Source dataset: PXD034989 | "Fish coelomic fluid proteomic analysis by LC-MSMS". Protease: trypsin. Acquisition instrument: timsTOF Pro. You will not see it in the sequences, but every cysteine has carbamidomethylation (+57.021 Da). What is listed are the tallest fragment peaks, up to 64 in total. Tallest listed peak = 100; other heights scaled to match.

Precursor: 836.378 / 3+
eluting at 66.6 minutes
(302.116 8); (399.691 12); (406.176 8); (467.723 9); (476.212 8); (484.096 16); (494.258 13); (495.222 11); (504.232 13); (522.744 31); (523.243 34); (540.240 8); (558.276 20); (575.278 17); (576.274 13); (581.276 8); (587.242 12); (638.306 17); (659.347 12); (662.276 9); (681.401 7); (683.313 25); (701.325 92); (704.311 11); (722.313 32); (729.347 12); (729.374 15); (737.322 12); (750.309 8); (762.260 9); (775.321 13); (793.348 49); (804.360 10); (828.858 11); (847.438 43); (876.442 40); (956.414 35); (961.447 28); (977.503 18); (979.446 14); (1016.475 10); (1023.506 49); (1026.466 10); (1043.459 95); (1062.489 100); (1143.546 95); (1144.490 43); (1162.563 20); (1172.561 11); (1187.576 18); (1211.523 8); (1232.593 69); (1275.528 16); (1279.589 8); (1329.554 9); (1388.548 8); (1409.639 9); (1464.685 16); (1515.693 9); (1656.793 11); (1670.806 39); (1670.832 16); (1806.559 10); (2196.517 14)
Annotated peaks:
m/z 504.23: y4
m/z 575.28: y5 +A
m/z 722.31: y6 +M[+15.9949]
m/z 793.35: y7 +A
m/z 956.41: y8 +Y
m/z 1144.49: y10 +TS
m/z 1275.53: y11 +M
m/z 701.33: b6
m/z 961.45: b8 +PY
m/z 1062.49: b9 +T
m/z 1232.59: b11 +VA
m/z 1464.69: b13 +MT
m/z 704.31: y6-H2O
m/z 729.35: y7-CH4SO
m/z 979.45: y9-CH4SO
m/z 1329.55: y12-NH3
m/z 683.31: b6-H2O
m/z 1143.55: b10-H2O
m/z 476.21: TNPY internal
Leading candidate: LPQM[+15.9949]TNPYTVAMTSYAM[+15.9949]ANENK [0.99]
Modified residues: oxidation on M4 and oxidation on M17
Chemical formula: C106H167N27O37S3
Monoisotopic mass: 2506.1178 Da
Intensity explained: 47%
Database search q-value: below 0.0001
From protein: Complement C3-like (LOC113097363, A0A6P6PBH0)
Neutral mass: 2506.112 Da
Residues whose order the peaks leave open: L1-N6, P7-Y8, V10-A11, N19-K22